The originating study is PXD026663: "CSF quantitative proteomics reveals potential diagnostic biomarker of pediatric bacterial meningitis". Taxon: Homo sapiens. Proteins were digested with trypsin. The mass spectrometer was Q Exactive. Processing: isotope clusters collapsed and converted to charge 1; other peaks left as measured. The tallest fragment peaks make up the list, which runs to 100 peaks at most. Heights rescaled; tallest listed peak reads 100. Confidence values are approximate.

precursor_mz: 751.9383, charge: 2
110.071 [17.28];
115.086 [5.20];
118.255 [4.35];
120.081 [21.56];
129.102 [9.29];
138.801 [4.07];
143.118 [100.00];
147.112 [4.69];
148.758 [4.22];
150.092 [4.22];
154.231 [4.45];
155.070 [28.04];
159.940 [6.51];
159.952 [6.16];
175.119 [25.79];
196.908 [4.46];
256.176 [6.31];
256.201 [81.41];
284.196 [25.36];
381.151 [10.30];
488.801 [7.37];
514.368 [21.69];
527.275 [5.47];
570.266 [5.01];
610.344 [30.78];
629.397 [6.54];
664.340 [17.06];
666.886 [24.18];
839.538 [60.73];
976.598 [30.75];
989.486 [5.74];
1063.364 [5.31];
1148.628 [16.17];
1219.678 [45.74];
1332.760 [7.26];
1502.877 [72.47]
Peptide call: (cam)-LLAGDHPIDLLLR
Probability: 0.80
Next best: n/a
Ion assignments: y1 at 175.119 | y4 at 514.368 | y5 at 629.397 | y7 at 839.538 | y8 at 976.598 | y8^2 at 488.801 | y10 at 1148.628 | y11 at 1219.678 | y11^2 at 610.344 | y12 at 1332.760 | y12^2 at 666.886 | b2 at 284.196 | b5 at 527.275 | b6 at 664.340 | a1 at 143.118 | a2 at 256.201 | AGDH internal at 381.151 | immonium H at 110.071